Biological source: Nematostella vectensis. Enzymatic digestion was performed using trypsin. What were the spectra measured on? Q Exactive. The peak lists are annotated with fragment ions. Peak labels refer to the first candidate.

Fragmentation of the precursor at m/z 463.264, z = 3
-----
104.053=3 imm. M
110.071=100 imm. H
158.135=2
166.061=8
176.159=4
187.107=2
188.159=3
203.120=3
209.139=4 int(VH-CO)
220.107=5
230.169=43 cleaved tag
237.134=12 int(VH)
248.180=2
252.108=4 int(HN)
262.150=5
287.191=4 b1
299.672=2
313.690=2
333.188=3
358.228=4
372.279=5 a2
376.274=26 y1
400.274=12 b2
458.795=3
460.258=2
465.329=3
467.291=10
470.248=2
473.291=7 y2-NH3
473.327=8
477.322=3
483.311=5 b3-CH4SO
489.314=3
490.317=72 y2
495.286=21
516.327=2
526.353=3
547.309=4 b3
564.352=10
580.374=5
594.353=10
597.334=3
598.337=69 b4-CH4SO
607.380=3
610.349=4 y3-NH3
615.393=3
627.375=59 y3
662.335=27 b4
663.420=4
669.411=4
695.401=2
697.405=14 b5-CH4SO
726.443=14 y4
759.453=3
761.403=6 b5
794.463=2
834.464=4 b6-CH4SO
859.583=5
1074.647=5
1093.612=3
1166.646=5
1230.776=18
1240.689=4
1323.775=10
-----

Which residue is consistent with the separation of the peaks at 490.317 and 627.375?
Taking the difference yields 137.058, in agreement with histidine (H), residue mass 137.059.

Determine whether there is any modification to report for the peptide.
Yes, the peptide has a TMT 6/10/11-plex tag on the N-terminus, oxidation on M3 and a TMT 6/10/11-plex tag on K8.

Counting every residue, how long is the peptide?
8 residues long.

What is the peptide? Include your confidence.
(+229.16)-GLM(+15.99)DVHNK(+229.16) 0.99

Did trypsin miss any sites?
Count: 0.

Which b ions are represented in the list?
b1, b2, b3, b4 and b5.

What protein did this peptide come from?
Glucosamine-6-phosphate isomerase (NEMVEDRAFT_v1g180131, A7RND1), residues 257 to 264.

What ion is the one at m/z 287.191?
You are looking at b1 at m/z 287.191, which corresponds to the first residue (G), charge 1+.